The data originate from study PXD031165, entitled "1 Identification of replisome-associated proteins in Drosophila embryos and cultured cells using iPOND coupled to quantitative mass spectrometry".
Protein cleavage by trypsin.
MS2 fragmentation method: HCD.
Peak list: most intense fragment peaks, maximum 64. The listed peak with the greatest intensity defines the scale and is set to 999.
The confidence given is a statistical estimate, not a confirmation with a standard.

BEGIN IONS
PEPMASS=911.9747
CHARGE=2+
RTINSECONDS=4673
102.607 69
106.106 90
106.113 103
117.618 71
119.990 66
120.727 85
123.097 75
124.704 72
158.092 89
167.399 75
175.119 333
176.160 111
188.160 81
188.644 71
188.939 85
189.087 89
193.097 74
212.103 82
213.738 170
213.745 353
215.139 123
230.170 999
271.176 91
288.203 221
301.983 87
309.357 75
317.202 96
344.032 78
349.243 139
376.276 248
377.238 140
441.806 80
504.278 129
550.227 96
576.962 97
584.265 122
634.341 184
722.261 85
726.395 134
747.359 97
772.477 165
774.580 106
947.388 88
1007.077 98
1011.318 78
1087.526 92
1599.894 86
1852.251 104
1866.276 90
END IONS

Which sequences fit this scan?
[TMT6plex]-FQEITLDQDSEIR
Confidence in the match: 0.99

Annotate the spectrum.
175.119: y(1), 288.203: y(2), 504.278: y(4), 747.359: y(6), 377.238: b(1), 634.341: b(3), 158.092: y(1)-NH3, 271.176: y(2)-NH3, 349.243: a(1), 230.170: intact tag